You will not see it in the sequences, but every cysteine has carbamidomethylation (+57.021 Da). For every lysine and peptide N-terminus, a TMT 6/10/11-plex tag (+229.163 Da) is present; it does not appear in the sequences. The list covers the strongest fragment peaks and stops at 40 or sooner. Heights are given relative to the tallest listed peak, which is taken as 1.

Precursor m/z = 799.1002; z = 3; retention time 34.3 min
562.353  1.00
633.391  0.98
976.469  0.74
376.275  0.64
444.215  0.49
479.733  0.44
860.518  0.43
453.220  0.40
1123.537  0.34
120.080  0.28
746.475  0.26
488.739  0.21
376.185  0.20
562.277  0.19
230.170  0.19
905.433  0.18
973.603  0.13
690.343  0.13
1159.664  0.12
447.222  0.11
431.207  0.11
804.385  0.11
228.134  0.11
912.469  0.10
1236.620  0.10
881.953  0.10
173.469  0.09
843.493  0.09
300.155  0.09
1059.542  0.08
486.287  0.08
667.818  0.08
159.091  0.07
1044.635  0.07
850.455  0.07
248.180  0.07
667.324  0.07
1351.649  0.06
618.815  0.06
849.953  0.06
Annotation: 376.275 y1 +K, 562.353 y2 +W, 633.391 y3 +A, 746.475 y4 +L, 860.518 y5 +N, 973.603 y6 +L, 1044.635 y7 +A, 1159.664 y8 +D, 486.287 b3 +AGQ, 690.343 b5 +GM[Oxidation], 804.385 b6 +N, 905.433 b7 +T, 976.469 b8 +A, 1123.537 b9 +F, 1236.620 b10 +L, 1351.649 b11 +D, 843.493 y5-17, 912.469 b8-64, 1059.542 b9-64, 228.134 LN internal, 300.155 LDA internal, 376.185 FLD internal, 447.222 AFLD internal, 120.080 immonium F, 159.091 immonium W, 230.170 tag ion
Proposed sequence: AGQGM[Oxidation]NTAFLDALNLAWK - 99%
Modified residues: oxidation on M5
Intensity explained: 73%
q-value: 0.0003
Protein match: Phenol 2-monooxygenase-like protein (CTHT_0016100, G0S261)
Position in protein: 329-346
Neutral mass: 2394.279 Da
Order not fixed by the main ion series: A1-Q3, G4-M5

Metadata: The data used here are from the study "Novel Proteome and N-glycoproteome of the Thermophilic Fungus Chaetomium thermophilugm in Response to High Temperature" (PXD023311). Taxonomy: Thermochaetoides thermophila. Experimental condition: strain: CGMCC 3.17990; material: mycelium; medium: CCM medium; time: 3 days growth; temperature: 30, 50 and 55 °C mixed in one TMT set; fraction: 4. Enzymatic digestion was performed using trypsin. Instrument: Q Exactive Plus, HCD.